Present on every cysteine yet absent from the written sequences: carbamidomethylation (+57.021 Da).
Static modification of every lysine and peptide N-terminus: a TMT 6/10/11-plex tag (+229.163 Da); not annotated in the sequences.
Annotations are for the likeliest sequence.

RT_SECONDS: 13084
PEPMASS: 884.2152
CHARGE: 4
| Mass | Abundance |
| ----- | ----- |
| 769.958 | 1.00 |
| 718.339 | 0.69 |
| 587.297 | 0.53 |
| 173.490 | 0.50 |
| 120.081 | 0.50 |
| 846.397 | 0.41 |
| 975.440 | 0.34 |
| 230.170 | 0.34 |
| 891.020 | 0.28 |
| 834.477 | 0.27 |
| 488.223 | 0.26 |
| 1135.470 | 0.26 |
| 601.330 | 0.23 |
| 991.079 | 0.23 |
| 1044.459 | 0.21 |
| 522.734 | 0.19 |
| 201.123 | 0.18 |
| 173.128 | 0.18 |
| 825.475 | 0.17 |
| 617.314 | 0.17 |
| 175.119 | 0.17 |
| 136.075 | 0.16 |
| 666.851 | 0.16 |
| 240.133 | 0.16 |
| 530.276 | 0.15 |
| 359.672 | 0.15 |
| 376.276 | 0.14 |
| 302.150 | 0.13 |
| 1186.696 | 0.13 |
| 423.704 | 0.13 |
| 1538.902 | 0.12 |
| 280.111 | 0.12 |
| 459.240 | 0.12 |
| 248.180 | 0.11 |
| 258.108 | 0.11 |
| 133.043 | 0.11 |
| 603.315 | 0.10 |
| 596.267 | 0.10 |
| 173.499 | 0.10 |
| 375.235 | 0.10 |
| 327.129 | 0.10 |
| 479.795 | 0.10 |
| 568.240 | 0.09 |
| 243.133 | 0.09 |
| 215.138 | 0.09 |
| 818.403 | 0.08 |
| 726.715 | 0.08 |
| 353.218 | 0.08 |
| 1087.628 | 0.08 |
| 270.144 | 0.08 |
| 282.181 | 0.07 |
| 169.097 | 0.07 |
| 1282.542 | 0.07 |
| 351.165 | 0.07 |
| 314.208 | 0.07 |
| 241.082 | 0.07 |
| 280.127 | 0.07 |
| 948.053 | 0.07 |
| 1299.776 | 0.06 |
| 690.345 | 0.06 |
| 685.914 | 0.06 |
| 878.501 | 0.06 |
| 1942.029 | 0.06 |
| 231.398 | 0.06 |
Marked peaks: y1 +R = 175.119, y3 +SI = 375.235, y5 +PE = 601.330, y6^2+ +K = 479.795, y7 +E = 1087.628, y8 +V = 1186.696, y9 +I = 1299.776, y10^2+ +A = 685.914, y12 +PA = 1538.902, y12^2+ = 769.958, y13^2+ +E = 834.477, y14^2+ +L = 891.020, y16^2+ +SI = 991.079, b2 +ND = 459.240, b3 +A = 530.276, b4 +G = 587.297, b5 +M = 718.339, b6 +Q = 846.397, b7 +E = 975.440, b8 +C = 1135.470, b9 +F = 1282.542, y13-H2O^2+ = 825.475, a5 = 690.345, a6 = 818.403, int PA = 169.097, int TV-CO = 173.128, int TV = 201.123, int LE-CO = 215.138, int PAA = 240.133, int LE = 243.133, int QE = 258.108, int SIL = 314.208, int PAAI = 353.218, Imm-F = 120.081, Imm-C(cam) = 133.043, cleaved tag = 230.170
Interpretation: NDAGMQECFATVSILEPAAIVEKPESIR
Assignment confidence: high
Mods: only the fixed ones | Calculated monoisotopic mass: 3532.8311 Da | Precursor mass error: +0.2 ppm | Backbone bonds with an ion: 20 of 27 | Source protein: Titin (A0A480SN35) | Protein positions: 3036-3063 | Species: Sus scrofa | Residues the ladder does not order: N1-D2, A10-V12, S13-I14, P17-A18, P24-E25, S26-I27

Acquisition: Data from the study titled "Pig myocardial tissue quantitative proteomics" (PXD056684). The specimen is from Sus scrofa domesticus. The digest was prepared with trypsin. Fragmentation: HCD; instrument: Orbitrap Fusion.